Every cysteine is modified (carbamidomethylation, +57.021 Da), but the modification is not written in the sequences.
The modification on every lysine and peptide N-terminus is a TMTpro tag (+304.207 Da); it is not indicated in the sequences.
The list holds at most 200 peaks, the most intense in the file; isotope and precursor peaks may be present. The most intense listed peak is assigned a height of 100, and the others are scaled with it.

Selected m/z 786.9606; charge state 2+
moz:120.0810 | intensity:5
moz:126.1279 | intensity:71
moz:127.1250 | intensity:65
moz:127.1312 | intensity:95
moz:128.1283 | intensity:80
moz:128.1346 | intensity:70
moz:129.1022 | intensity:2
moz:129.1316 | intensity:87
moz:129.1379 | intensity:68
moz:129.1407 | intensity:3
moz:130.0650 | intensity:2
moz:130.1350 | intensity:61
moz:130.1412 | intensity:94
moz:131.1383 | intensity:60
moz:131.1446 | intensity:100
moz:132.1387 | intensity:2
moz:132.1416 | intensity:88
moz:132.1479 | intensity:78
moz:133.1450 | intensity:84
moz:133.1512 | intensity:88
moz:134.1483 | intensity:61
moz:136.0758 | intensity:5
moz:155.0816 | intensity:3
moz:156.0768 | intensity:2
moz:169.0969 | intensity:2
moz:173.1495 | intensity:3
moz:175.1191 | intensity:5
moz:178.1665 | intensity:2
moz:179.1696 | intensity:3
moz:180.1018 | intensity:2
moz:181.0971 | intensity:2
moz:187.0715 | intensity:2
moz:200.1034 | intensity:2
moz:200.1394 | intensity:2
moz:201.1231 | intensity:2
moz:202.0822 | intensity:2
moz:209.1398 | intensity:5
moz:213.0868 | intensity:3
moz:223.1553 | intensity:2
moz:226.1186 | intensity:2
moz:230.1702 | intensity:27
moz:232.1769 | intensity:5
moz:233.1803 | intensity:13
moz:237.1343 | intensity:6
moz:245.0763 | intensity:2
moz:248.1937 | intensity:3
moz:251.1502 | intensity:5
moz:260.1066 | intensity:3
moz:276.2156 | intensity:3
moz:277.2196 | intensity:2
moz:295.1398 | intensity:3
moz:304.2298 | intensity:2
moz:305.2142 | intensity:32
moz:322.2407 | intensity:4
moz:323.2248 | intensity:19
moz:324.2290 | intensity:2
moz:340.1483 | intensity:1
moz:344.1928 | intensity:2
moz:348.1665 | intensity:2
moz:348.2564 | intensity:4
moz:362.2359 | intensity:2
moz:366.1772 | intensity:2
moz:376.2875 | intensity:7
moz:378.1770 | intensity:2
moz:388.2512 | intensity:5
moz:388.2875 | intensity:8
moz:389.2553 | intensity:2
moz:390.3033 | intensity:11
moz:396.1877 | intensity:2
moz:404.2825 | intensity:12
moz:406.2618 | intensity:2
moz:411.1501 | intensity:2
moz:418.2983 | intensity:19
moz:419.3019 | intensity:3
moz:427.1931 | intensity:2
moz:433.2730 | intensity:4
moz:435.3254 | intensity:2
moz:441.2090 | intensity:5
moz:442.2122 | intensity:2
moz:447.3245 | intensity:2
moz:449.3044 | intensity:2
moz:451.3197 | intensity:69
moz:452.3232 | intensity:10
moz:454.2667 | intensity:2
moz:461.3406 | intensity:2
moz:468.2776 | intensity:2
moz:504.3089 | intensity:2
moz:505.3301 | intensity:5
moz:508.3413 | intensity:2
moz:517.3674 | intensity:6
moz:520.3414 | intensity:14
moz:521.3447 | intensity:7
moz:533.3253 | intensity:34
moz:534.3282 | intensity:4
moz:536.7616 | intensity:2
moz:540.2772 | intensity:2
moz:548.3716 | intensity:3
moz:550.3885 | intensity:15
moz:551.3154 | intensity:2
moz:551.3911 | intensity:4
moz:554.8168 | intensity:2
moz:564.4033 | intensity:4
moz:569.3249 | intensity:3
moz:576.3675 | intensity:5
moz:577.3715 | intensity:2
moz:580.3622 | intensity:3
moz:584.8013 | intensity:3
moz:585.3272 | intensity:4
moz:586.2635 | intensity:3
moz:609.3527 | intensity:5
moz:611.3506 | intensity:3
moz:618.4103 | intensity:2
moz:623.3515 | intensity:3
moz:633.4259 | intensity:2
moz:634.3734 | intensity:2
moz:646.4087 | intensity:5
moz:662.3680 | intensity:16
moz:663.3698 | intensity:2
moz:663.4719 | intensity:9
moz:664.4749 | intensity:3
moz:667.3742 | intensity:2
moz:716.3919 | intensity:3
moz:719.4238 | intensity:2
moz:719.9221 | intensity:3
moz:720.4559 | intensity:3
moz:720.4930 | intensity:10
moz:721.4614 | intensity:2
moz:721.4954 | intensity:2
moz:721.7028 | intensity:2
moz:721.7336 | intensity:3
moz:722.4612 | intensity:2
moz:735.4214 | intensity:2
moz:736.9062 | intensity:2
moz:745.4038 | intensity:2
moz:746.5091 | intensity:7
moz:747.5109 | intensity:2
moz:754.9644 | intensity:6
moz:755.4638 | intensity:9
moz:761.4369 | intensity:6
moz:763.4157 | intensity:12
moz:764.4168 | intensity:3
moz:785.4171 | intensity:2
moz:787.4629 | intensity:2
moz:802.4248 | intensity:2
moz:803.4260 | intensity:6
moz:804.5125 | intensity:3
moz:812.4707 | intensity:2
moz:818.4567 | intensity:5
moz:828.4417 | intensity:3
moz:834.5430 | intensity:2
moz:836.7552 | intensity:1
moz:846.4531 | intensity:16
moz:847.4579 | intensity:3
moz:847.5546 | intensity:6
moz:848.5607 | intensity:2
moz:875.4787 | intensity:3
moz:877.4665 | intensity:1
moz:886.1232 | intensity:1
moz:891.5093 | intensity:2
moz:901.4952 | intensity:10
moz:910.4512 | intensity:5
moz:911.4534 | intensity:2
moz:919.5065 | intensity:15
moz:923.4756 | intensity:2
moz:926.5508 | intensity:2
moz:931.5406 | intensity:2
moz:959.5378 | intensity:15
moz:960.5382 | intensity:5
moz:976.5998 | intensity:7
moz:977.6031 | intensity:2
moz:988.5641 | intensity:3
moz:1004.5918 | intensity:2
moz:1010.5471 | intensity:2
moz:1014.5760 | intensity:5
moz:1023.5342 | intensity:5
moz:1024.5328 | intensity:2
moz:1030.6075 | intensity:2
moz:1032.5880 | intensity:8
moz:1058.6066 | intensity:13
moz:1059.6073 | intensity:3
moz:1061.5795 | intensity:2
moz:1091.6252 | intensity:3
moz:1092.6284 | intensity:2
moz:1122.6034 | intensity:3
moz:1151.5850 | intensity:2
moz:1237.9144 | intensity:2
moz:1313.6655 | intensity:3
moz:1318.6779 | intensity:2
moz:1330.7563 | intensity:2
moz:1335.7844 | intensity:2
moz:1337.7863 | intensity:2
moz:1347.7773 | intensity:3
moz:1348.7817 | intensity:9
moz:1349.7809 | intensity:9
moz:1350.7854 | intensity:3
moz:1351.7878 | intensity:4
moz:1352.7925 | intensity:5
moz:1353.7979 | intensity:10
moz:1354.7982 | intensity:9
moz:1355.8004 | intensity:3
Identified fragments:
| m/z | ion |
|---|---|
| 126.1279 | reporter |
| 127.1250 | reporter |
| 127.1312 | reporter |
| 128.1283 | reporter |
| 128.1346 | reporter |
| 129.1316 | reporter |
| 129.1379 | reporter |
| 129.1407 | reporter |
| 130.1350 | reporter |
| 130.1412 | reporter |
| 131.1383 | reporter |
| 131.1446 | reporter |
| 132.1387 | reporter |
| 132.1416 | reporter |
| 132.1479 | reporter |
| 133.1450 | reporter |
| 133.1512 | reporter |
| 134.1483 | reporter |
| 305.2142 | cleaved tag |
| 390.3033 | a1 |
| 418.2983 | b1 |
| 419.3019 | b1 M+1 |
| 451.3197 | y1 |
| 452.3232 | y1 M+1 |
| 505.3301 | a2 |
| 533.3253 | b2 |
| 534.3282 | b2 M+1 |
| 550.3885 | y2 |
| 551.3911 | y2 M+1 |
| 634.3734 | a3 |
| 662.3680 | b3 |
| 663.3698 | b3 M+1 |
| 663.4719 | y3 |
| 664.4749 | y3 M+1 |
| 735.4214 | a4 |
| 745.4038 | b4-H2O |
| 746.5091 | y4-CH4SO |
| 747.5109 | y4-CH4SO M+1 |
| 754.9644 | precursor-CH4SO 2+ |
| 755.4638 | precursor-CH4SO 2+ M+1 |
| 763.4157 | b4 |
| 764.4168 | b4 M+1 |
| 846.4531 | b5-CH4SO |
| 847.4579 | b5-CH4SO M+1 |
| 847.5546 | y5-CH4SO |
| 848.5607 | y5-CH4SO M+1 |
| 910.4512 | b5 |
| 911.4534 | b5 M+1 |
| 959.5378 | b6-CH4SO |
| 960.5382 | b6-CH4SO M+1 |
| 976.5998 | y6-CH4SO |
| 977.6031 | y6-CH4SO M+1 |
| 1023.5342 | b6 |
| 1024.5328 | b6 M+1 |
| 1058.6066 | b7-CH4SO |
| 1059.6073 | b7-CH4SO M+1 |
| 1091.6252 | y7-CH4SO |
| 1092.6284 | y7-CH4SO M+1 |
| 1122.6034 | b7 |
Top candidate: LDETM[Oxidation]LVK
Probability correct: 99%
Lower-ranked matches: none found
Mods: oxidation on M5 | Formula: C57[13C]14H123N11[15N]4O21S | Explained intensity: 76% | From protein: Neurofibromin (Nf1, P97526) | Protein positions: 104-111 | Protein's organism: Rattus norvegicus | Observed mass: 1571.907 Da | Order not shown by the fragments: none

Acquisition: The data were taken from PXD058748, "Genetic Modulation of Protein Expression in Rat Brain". Material from Rattus norvegicus was analysed. Proteins were digested with trypsin. Fragment spectra were generated by HCD and measured on Orbitrap Fusion.